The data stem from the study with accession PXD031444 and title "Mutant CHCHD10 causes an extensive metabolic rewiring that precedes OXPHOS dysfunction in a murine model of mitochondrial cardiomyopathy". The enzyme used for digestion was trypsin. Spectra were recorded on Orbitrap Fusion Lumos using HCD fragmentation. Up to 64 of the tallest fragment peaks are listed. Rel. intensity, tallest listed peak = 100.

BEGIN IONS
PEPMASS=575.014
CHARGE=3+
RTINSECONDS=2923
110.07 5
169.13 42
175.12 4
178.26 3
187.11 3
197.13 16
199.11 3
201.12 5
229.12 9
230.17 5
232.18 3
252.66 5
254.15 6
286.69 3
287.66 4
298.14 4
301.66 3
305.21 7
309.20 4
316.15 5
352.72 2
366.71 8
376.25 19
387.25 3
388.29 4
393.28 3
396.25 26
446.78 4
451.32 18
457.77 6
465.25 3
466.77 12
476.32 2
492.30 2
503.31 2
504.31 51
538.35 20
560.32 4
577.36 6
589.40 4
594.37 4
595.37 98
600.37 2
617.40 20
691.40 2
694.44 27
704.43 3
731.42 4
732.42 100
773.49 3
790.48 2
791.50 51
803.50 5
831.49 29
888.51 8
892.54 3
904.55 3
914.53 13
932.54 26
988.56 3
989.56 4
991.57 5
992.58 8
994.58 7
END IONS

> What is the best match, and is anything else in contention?
1. [TMTpro]-AQIDVTPVGSK[TMTpro] - 99%

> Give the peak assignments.
y1 +K[TMTpro]	451.32
y2 +S	538.35
y3 +G	595.37
y4 +V	694.44
y5 +P	791.50
y5++	396.25
y6 +T	892.54
y6++	446.78
b1 +[TMTpro]-A	376.25
b2 +Q	504.31
b3 +I	617.40
b4 +D	732.42
b5 +V	831.49
b6 +T	932.54
y3-H2O	577.36
y5-H2O	773.49
y5-H2O++	387.25
b3-NH3	600.37
b6-H2O	914.53
a2	476.32
a3	589.40
a4	704.43
a5	803.50
a6	904.55
PV-CO internal	169.13
PV internal	197.13
TP internal	199.11
VT internal	201.12
ID internal	229.12
PVG internal	254.15
DVT-H2O internal	298.14
DVT internal	316.15
tag ion	305.21

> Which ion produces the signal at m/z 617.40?
Assignment for m/z 617.40: b3, i.e. the first 3 residues (AQI), charge 1+.

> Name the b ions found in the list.
b1, b2, b3, b4, b5 and b6.

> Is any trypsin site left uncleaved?
No, none.